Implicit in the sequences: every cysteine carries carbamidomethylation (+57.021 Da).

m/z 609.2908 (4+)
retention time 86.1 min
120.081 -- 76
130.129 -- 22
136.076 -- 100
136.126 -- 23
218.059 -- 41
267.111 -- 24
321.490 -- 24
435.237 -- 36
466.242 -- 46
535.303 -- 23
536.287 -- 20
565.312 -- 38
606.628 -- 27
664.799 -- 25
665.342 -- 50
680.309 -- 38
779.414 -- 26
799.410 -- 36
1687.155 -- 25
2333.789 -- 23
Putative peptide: NFHTFSFGGHLNFEAYVQYR [0.60]
Measured neutral mass: 2433.134 Da
Fragment assignments:
120.081	F immonium
136.076	Y immonium
466.242	y3
565.312	y4
680.309	b12^2
799.410	y6

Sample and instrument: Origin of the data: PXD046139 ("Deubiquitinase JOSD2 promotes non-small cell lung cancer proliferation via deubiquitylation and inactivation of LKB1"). Taxon: Homo sapiens. For digestion, trypsin was used. Tandem mass spectra were obtained on Q Exactive Plus by means of HCD fragmentation.